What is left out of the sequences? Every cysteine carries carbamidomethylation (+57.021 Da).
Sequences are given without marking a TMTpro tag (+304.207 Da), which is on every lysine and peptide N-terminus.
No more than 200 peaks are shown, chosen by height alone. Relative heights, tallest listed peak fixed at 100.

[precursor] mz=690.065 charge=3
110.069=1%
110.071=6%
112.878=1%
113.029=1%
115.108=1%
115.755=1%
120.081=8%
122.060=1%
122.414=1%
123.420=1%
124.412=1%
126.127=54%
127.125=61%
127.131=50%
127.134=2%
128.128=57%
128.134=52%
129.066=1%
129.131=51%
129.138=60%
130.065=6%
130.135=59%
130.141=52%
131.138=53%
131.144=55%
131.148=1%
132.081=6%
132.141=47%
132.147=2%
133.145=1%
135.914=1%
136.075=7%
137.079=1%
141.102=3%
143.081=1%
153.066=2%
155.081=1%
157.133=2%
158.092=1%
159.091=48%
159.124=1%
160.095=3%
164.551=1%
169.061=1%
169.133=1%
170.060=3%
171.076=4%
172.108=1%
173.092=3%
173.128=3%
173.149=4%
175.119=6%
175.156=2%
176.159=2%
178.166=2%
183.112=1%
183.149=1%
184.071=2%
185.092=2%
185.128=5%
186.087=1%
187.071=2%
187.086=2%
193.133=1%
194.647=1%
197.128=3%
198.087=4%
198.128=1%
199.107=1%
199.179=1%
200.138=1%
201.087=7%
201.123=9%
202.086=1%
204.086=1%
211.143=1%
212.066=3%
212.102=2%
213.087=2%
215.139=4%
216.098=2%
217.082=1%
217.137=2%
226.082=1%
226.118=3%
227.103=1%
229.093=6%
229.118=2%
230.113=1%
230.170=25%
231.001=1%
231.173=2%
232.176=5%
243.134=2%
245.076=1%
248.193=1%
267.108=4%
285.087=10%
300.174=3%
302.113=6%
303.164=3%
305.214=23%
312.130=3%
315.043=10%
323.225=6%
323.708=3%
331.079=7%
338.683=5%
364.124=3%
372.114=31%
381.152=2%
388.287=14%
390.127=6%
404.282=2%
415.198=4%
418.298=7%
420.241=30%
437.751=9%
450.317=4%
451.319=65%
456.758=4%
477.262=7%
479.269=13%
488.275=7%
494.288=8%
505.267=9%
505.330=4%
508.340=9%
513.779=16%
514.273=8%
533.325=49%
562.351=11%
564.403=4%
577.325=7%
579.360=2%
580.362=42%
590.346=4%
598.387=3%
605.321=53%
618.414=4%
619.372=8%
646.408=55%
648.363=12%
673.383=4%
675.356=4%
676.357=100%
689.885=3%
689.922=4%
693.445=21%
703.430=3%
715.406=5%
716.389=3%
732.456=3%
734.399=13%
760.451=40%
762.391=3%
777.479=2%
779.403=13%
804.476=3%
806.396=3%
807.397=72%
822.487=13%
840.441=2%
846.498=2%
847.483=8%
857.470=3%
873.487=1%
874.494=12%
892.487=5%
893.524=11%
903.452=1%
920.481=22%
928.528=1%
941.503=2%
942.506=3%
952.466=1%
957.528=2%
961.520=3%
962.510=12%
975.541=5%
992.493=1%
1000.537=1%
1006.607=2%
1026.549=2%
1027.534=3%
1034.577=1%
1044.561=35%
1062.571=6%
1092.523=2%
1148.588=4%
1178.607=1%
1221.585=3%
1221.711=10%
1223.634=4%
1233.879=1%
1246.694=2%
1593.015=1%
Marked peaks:
ion	m/z
y1 +K	451.319
y2 +E	580.362
y3 +L	693.445
y4 +E	822.487
y5 +A	893.524
y6 +L	1006.607
b1 +D	420.241
b2 +I	533.325
b3 +I	646.408
b4 +N	760.451
b5 +N	874.494
b6 +T	975.541
b7 +S	1062.571
b9 +LA	1246.694
y2-H2O	562.351
y4-H2O	804.476
b5-NH3	857.470
b6-H2O	957.528
b7-H2O	1044.561
a2	505.330
a3	618.414
a4	732.456
a5	846.498
a7	1034.577
tag ion	305.214
tag reporter	126.127
tag reporter	127.125
tag reporter	127.131
tag reporter	127.134
tag reporter	128.128
tag reporter	128.134
tag reporter	129.131
tag reporter	129.138
tag reporter	130.135
tag reporter	130.141
tag reporter	131.138
tag reporter	131.144
tag reporter	131.148
tag reporter	132.141
tag reporter	132.147
tag reporter	133.145
Rank 1: DIINNTSLAELEK (99%)
Mods: only the fixed ones; Molecular formula: C78[13C]14H156N18[15N]4O30; Theoretical neutral mass: 2067.1709 Da; Explained intensity: 55%; Cleavages seen: 12 of 12; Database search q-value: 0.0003; Source protein: Poly(A)-specific ribonuclease PARN (Parn, Q8VDG3); Location: 329-341; Observed mass: 2067.173 Da; Order not fixed by the main ion series: none

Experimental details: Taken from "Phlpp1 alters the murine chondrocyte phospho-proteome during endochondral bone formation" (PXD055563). Species sampled: Mus musculus. Enzyme used for proteolysis: trypsin. The instrument was Orbitrap Fusion Lumos.